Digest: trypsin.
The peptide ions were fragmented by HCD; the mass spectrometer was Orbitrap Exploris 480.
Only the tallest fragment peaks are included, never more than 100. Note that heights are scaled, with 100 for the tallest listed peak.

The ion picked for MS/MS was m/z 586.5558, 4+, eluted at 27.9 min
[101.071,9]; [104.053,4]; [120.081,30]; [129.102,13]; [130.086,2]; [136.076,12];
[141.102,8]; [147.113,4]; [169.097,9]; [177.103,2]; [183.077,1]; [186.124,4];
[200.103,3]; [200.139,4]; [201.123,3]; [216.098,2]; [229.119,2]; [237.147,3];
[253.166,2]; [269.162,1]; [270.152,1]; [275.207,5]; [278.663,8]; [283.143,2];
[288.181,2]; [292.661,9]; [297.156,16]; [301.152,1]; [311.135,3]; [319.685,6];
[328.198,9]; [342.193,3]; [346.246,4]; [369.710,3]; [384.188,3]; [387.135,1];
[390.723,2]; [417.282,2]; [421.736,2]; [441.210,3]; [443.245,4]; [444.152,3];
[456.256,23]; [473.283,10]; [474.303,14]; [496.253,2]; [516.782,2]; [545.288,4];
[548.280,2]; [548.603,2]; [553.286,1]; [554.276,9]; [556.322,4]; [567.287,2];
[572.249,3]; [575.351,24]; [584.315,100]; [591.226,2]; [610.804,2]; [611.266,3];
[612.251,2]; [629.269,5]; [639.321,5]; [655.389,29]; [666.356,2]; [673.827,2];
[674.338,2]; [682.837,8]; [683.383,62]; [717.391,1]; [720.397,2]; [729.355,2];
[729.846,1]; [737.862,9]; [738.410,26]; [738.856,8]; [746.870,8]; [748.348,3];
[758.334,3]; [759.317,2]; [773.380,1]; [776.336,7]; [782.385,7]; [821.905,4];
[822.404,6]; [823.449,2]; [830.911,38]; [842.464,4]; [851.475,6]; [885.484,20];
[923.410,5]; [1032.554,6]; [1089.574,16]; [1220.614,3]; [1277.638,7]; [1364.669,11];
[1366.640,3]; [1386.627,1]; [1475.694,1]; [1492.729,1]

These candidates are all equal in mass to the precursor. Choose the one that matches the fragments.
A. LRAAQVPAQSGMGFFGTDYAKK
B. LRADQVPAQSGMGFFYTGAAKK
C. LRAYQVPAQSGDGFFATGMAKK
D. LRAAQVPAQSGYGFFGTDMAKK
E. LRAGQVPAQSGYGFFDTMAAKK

The answer is B.

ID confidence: 99%
Peak identities: 101.071 -> imm. Q, 104.053 -> imm. M, 120.081 -> imm. F, 129.102 -> y1-H2O, 130.086 -> y1-NH3, 136.076 -> imm. Y, 141.102 -> internal PA-CO, 147.113 -> y1, 169.097 -> internal PA, 200.103 -> internal AQ, 200.139 -> internal AK, 216.098 -> internal QS, 253.166 -> b2-NH3, 275.207 -> y2, 288.181 -> y6(2+), 292.661 -> b5(2+), 297.156 -> internal PAQ, 301.152 -> internal TGAA, 328.198 -> internal GAAK, 342.193 -> b6(2+), 346.246 -> y3, 369.710 -> y7(2+), 384.188 -> internal PAQS, 390.723 -> b7(2+), 417.282 -> y4, 441.210 -> internal PAQSG, 443.245 -> y8(2+), 456.256 -> b4, 474.303 -> y5, 516.782 -> y9(2+), 545.288 -> y10(2+), 553.286 -> b11-H2O(2+), 554.276 -> y16(3+), 556.322 -> a5, 567.287 -> b5-NH3, 572.249 -> internal PAQSGM, 575.351 -> y6, 584.315 -> b5, 639.321 -> y12(2+), 655.389 -> a6, 666.356 -> b6-NH3, 673.827 -> y13-H2O(2+), 682.837 -> y13(2+), 683.383 -> b6, 720.397 -> y7-H2O, 737.862 -> y14-H2O(2+), 738.410 -> y7, 746.870 -> y14(2+), 773.380 -> y15-H2O(2+), 782.385 -> y15(2+), 821.905 -> y16-H2O(2+), 822.404 -> y16-NH3(2+), 830.911 -> y16(2+), 851.475 -> b8, 885.484 -> y8, 1032.554 -> y9, 1089.574 -> y10, 1220.614 -> y11, 1277.638 -> y12, 1364.669 -> y13, 1475.694 -> y14-NH3, 1492.729 -> y14